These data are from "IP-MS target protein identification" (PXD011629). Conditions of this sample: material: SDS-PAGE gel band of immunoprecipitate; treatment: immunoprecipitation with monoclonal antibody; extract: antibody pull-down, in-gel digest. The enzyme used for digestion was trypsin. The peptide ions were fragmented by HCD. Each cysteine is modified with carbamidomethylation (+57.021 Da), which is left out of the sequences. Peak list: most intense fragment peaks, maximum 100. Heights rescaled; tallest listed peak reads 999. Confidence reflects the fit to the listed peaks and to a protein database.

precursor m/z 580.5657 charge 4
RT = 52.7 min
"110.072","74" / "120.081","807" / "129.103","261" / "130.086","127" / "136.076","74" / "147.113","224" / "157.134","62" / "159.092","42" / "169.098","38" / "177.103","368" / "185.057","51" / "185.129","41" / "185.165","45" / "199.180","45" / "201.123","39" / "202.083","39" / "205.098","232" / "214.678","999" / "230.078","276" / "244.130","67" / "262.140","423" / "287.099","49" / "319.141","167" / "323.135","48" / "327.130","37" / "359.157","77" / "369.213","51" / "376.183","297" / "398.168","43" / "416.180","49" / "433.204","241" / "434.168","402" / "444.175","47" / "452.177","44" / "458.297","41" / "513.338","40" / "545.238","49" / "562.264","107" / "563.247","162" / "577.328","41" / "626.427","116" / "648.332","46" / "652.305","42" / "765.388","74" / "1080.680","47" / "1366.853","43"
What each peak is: {"147.113": "y1+ +K", "458.297": "y4+ +PLT", "513.338": "b5+", "626.427": "b6+ +L", "129.103": "y1-H2O+", "130.086": "y1-NH3+", "136.076": "immonium Y", "159.092": "immonium W"}
Candidate peptides: {"KSILALVDGQPWDM[Oxidation]YKPLTK": "60%", "none of these": "40%"}
Measured neutral mass: 2318.234 Da